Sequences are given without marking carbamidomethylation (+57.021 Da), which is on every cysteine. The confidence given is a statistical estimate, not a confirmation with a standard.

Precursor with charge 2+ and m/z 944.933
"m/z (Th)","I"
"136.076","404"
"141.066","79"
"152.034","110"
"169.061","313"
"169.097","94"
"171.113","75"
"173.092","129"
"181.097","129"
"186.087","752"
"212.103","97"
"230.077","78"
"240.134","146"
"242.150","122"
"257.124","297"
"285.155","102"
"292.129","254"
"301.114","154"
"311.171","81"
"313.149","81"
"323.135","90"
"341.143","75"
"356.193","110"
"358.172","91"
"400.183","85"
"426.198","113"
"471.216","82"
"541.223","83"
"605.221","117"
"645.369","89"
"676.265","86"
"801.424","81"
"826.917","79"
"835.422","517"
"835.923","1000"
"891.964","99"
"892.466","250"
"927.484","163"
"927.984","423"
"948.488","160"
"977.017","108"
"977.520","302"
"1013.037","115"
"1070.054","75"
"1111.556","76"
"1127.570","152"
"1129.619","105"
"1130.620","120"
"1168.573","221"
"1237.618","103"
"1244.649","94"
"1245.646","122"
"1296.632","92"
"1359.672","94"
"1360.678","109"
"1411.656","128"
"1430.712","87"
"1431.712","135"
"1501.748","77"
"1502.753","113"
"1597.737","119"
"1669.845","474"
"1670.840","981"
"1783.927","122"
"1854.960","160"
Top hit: YQWDQGYFQQEIQR
Match probability: 0.90
Other candidates: nothing close
Molecular formula: C86H117N23O26
Calculated monoisotopic mass: 1887.8540 Da
Explained intensity: 13%
Cleavages seen: 7 of 13
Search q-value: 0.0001
Precursor neutral mass: 1887.851 Da
Order not shown by the fragments: Y1-Q2, Q9-R14
Marked peaks: Y immonium = 136.076; b2 = 292.129; y6 = 801.424; y7 = 948.488; y8 = 1111.556; y9 = 1168.573; y10 = 1296.632; y11 = 1411.656; y12 = 1597.737
Probable second peptide in the scan: GQATGYDNAVALPAAADDEEIIRENVK (3+, m/z 944.13): b2 = 186.087; b3 = 257.124; b4 = 358.172; y5 = 645.369; y9 = 1129.619; y10 = 1244.649; y11 = 1359.672; y12 = 1430.712; y13 = 1501.748; y15 = 1669.845

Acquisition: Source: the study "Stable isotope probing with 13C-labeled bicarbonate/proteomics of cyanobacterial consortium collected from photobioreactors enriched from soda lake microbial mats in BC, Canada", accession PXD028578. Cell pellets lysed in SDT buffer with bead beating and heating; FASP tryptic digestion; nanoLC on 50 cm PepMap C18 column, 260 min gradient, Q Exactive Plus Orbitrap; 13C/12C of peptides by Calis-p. Conditions of this sample: organism: cyanobacterial consortium (Candidatus Phormidium alkaliphilum with heterotrophic bacteria); material: cell pellet; treatment: 13C-bicarbonate (2% 13C); setting: stirred photobioreactor, 16:8 h light:dark. Proteins were digested with trypsin. Spectra were acquired by HCD fragmentation.